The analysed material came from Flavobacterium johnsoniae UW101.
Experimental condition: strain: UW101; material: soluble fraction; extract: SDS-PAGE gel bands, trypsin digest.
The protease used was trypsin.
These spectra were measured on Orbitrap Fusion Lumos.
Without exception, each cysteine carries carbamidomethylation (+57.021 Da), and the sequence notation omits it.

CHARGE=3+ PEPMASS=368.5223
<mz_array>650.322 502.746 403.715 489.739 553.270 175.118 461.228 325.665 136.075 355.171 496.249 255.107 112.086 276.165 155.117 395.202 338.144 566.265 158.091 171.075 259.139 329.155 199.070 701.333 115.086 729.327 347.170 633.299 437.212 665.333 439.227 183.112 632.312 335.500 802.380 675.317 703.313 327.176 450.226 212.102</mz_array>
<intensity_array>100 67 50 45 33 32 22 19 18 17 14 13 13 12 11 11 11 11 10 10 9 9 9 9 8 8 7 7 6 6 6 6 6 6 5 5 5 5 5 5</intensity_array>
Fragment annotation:
| m/z | ion |
|---|---|
| 175.118 | y1 |
| 276.165 | y2 |
| 439.227 | y3 |
| 496.249 | y4 |
| 553.270 | y5 |
| 650.322 | y6 |
| 325.665 | y6²⁺ |
| 403.715 | y7²⁺ |
| 461.228 | y8²⁺ |
| 489.739 | y9²⁺ |
| 183.112 | b2 |
| 665.333 | b7 |
| 158.091 | y1-NH3 |
| 259.139 | y2-NH3 |
| 632.312 | y6-H2O |
| 633.299 | y6-NH3 |
| 395.202 | y7-NH3²⁺ |
| 437.212 | b4-NH3 |
| 155.117 | a2 |
| 212.102 | PGG internal |
| 329.155 | GDR internal |
| 112.086 | imm(R-NH3) |
| 136.075 | imm(Y) |
Best candidate: [+26.0157]-VGDRPGGYTR
Posterior probability: 90%
Close rivals: none close
Modified residues: an acetaldehyde adduct on the N-terminus | From protein: Large ribosomal subunit protein bL17 (rplQ, A5FN14) | Observed mass: 1102.545 Da | Residues whose order the peaks leave open: none